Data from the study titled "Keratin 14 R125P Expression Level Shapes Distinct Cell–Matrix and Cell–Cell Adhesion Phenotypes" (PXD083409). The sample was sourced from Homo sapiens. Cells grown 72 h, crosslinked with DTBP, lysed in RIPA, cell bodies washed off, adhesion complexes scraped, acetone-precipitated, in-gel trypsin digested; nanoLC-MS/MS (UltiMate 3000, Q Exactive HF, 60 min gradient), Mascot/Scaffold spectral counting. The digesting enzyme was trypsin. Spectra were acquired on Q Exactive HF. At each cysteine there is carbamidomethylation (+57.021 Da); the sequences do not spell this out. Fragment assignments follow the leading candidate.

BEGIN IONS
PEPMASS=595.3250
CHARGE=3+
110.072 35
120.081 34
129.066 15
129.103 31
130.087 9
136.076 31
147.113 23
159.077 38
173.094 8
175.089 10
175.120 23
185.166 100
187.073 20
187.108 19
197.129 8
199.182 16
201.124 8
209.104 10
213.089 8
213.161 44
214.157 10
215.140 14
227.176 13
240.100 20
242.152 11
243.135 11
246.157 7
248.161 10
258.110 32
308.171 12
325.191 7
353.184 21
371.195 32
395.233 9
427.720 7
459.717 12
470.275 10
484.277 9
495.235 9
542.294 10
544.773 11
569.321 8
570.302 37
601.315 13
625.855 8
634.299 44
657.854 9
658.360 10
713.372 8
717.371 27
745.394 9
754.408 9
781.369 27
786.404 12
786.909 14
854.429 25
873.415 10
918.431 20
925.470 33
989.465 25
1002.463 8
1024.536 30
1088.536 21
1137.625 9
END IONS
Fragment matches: y1 at 175.120; y5 at 634.299; y6 at 781.369; y7 at 918.431; y7++ at 459.717; y8 at 989.465; y8++ at 495.235; y9 at 1088.536; y9++ at 544.773; y10++ at 601.315; y11++ at 657.854; y13++ at 786.404; b2 at 213.161; y5-CH4SO at 570.302; y6-CH4SO at 717.371; y7-CH4SO at 854.429; y7-CH4SO++ at 427.720; y8-CH4SO at 925.470; y9-CH4SO at 1024.536; y10-CH4SO at 1137.625; y11-CH4SO++ at 625.855; y12-NH3++ at 713.372; y13-CH4SO++ at 754.408; a2 at 185.166; int. VAH at 308.171; int. LEQ-H2O at 353.184; int. LEQ at 371.195; int. LEQL at 484.277; imm H at 110.072; imm F at 120.081; y11++ 13C at 658.360; y13++ 13C at 786.909
Likeliest peptide: VLEQLIVAHFPM[+15.9949]QSR
Confidence in the match: 99%
Not ruled out: -
Mods: oxidation on M12
Chemical formula: C80H130N22O22S
Calculated monoisotopic mass: 1782.9451 Da
Bond coverage: 9 of 14
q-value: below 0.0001
Species: Homo sapiens
Measured neutral mass: 1782.953 Da
Residues the ladder does not order: V1-L2, E3-Q4, P11-S14